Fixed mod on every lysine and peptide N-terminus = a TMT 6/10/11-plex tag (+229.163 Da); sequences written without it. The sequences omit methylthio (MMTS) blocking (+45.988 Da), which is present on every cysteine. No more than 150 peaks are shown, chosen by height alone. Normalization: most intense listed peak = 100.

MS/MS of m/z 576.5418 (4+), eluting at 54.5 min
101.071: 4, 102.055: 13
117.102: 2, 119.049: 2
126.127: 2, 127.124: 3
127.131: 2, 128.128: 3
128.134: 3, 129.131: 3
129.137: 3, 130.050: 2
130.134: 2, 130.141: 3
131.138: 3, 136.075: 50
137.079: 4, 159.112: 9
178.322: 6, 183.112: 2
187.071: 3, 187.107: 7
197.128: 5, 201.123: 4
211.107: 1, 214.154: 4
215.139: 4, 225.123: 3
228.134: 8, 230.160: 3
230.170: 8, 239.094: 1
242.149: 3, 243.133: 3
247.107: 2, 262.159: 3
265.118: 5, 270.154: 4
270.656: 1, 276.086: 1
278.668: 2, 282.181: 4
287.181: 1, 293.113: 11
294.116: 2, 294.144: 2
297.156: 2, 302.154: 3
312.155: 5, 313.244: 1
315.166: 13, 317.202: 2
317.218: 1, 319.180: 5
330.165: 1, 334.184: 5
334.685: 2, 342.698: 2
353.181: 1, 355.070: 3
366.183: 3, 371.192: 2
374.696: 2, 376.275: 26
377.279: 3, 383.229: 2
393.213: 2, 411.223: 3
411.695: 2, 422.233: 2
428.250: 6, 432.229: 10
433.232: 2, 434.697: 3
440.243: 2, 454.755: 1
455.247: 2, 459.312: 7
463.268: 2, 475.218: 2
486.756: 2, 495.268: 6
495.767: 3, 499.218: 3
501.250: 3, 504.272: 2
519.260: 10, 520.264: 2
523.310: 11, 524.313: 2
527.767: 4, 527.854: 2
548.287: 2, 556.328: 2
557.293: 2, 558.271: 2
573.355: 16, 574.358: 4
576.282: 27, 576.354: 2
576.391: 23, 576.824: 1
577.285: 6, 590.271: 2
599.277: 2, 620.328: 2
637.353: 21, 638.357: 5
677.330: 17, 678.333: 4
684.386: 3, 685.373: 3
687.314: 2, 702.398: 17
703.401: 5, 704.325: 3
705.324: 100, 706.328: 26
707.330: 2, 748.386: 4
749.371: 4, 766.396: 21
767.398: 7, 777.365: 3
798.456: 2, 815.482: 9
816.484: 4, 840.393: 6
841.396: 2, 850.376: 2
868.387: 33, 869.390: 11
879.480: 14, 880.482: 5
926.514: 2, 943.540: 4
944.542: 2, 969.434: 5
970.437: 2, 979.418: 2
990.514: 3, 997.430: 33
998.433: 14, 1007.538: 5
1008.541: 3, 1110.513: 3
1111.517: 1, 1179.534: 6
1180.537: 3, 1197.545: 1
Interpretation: SDSGEYELSVQIENM(+15.99)K
Assignment confidence: very strong, 99%
Next best: none in contention
PTMs: oxidation on M15; Molecular formula: C92[13C]8H161N21[15N]2O36S; Calculated monoisotopic mass: 2302.1404 Da; Mass error: -1.0 ppm; Backbone bonds with an ion: 14 of 15; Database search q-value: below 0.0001; Protein match: Myosin-binding protein C, fast-type (Mybpc2, Q5XKE0); Taxon: Mus musculus; Measured neutral mass: 2302.138 Da
Matched peaks: 101.071: immonium Q, 102.055: immonium E, 126.127: reporter ion, 127.124: reporter ion, 127.131: reporter ion, 128.128: reporter ion, 128.134: reporter ion, 129.131: reporter ion, 129.137: reporter ion, 130.134: reporter ion, 130.141: reporter ion, 131.138: reporter ion, 136.075: immonium Y, 137.079: immonium Y 13C, 159.112: internal-SV-CO, 183.112: internal-LS-H2O, 187.071: internal-GE, 187.107: internal-SV, 201.123: internal-LS, 214.154: internal-QI-CO, 215.139: internal-EL-CO, 225.123: internal-EL-H2O, 228.134: internal-VQ, 230.160: y2-CH4SO^2+, 230.170: whole tag, 242.149: internal-QI, 243.133: internal-EL, 262.159: y2^2+, 265.118: internal-EY-CO, 287.181: y3-CH4SO^2+, 293.113: internal-EY, 294.116: internal-EY 13C, 297.156: internal-SVQ-H2O, 312.155: internal-ELS-H2O, 315.166: internal-SVQ, 317.202: b1, 319.180: y3^2+, 330.165: internal-ELS, 353.181: internal-QIE-H2O, 371.192: internal-QIE, 374.696: y4-H2O^2+, 376.275: y1, 377.279: y1 13C, 428.250: internal-LSVQ, 432.229: b2, 433.232: b2 13C, 440.243: y5^2+, 459.312: y2-CH4SO, 495.268: y6-H2O^2+, 495.767: y6-H2O^2+ 13C, 501.250: b3-H2O, 504.272: y6^2+, 519.260: b3, 520.264: b3 13C, 523.310: y2, 524.313: y2 13C, 558.271: b4-H2O, 573.355: y3-CH4SO, 574.358: y3-CH4SO 13C, 620.328: y3-NH3, 637.353: y3, 638.357: y3 13C, 677.330: a5, 678.333: a5 13C, 687.314: b5-H2O, 702.398: y4-CH4SO, 703.401: y4-CH4SO 13C, 705.324: b5, 706.328: b5 13C, 707.330: b5 13C2, 748.386: y4-H2O, 749.371: y4-NH3, 766.396: y4, 767.398: y4 13C, 815.482: y5-CH4SO, 816.484: y5-CH4SO 13C, 840.393: a6, 841.396: a6 13C, 850.376: b6-H2O, 868.387: b6, 869.390: b6 13C, 879.480: y5, 880.482: y5 13C, 943.540: y6-CH4SO, 944.542: y6-CH4SO 13C, 969.434: a7, 970.437: a7 13C, 979.418: b7-H2O, 990.514: y6-NH3, 997.430: b7, 998.433: b7 13C, 1007.538: y6, 1008.541: y6 13C, 1110.513: b8, 1111.517: b8 13C, 1179.534: b9-H2O, 1180.537: b9-H2O 13C, 1197.545: b9

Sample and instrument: The biological material was derived from Mus musculus. Recorded for this sample: strain: C57BL/6J; material: quadriceps muscle; extract: TiO2 phosphopeptide enrichment (acetyl-lysine flow-through); sex: female; mixed groups: young, aged, aged + Corylin, pooled reference. The peptides result from digestion with trypsin. Instrument for these spectra: Orbitrap Fusion Lumos.